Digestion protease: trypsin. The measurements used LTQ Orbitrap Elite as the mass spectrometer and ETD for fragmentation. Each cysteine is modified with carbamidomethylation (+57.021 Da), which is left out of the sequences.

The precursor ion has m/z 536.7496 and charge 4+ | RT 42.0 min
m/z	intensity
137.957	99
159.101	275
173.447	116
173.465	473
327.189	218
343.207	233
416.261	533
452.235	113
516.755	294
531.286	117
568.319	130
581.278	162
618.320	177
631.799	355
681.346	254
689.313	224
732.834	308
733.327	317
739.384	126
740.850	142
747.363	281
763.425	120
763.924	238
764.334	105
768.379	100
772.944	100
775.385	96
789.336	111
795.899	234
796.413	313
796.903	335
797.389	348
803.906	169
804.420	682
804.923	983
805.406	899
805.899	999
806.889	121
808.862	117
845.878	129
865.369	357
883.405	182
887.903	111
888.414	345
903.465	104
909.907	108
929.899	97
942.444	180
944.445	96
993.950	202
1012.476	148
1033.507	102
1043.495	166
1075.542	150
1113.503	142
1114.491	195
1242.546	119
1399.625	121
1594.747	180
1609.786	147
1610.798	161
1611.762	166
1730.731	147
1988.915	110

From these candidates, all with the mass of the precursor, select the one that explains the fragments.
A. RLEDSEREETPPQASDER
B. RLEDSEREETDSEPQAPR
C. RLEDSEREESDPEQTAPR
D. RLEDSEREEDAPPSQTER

It is B, RLEDSEREETDSEPQAPR.

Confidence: very high
Identified fragments:
343.207  y3+
568.319  y5+
159.101  z1+
327.189  z3+
681.346  z6+
768.379  z7+
883.405  z8+
1113.503  z10+
1242.546  z11+
764.334  z13++
865.369  z15++
929.899  z16++
416.261  c3+
531.286  c4+
618.320  c5+
747.363  c6+
903.465  c7+
452.235  c7++
516.755  c8++
581.278  c9++
631.799  c10++
689.313  c11++
732.834  c12++
845.878  c14++
909.907  c15++
993.950  c17++